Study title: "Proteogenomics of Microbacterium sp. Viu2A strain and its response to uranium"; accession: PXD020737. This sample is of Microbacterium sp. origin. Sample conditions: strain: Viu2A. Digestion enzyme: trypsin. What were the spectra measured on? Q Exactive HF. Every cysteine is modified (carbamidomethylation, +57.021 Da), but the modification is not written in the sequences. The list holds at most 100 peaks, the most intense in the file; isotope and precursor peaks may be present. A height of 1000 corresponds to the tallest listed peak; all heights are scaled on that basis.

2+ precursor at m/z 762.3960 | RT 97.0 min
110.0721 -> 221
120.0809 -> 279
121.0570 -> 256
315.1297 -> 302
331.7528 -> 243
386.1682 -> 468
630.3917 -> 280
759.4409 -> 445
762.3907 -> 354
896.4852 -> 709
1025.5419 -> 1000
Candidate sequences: {"DAQALEHELASLAR": "90%"}
Theoretical neutral mass: 1522.7740 Da
Precursor mass error: +2.3 ppm
Share of listed intensity explained: 83%
Cleavages seen: 6 of 13
Precursor neutral mass: 1522.777 Da
Order taken from the database: D1-Q3, L9-R14
Peak labels:
immonium H: 110.0721
b_3: 315.1297
b_4: 386.1682
y_6: 630.3917
y_7: 759.4409
precursor++: 762.3907
y_8: 896.4852
y_9: 1025.5419